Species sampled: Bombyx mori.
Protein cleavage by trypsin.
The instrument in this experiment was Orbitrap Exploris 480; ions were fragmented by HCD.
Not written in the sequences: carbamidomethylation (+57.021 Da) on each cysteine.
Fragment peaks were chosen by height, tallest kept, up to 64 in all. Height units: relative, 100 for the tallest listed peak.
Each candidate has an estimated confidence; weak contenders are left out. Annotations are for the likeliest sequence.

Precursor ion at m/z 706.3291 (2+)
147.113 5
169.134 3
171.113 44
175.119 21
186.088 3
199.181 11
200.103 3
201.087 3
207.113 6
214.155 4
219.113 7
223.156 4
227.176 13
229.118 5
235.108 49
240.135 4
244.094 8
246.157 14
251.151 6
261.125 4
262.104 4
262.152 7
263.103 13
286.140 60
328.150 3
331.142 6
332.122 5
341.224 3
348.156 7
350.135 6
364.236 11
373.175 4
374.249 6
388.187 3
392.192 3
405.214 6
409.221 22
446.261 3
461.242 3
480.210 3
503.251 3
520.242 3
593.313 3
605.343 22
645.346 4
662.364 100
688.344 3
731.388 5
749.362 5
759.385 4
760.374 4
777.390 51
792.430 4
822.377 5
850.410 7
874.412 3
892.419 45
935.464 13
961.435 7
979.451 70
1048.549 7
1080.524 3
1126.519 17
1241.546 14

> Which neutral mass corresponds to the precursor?
A neutral mass of 1410.644 Da follows from (m/z − 1.00728) × 2.

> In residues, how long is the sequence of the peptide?
It contains 13 residues.

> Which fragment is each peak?
y1 +R = 175.119, y2 +A = 246.157, y3 +Y = 409.221, y5 +PV = 605.343, y6 +G = 662.364, y7 +N[Deamidated] = 777.390, y8 +D = 892.419, y9 +S = 979.451, y10 +F = 1126.519, y11 +D = 1241.546, b2 +GL = 171.113, b3 +D = 286.140, b5 +FS = 520.242, y3-NH3 = 392.192, y8-H2O = 874.412, y9-H2O = 961.435, int. FS-CO = 207.113, int. LD = 229.118, int. FS = 235.108, int. DF = 263.103, int. DFS = 350.135

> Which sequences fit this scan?
1) GLDFSDN[Deamidated]GPVYAR, probability 0.99

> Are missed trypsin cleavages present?
None were missed.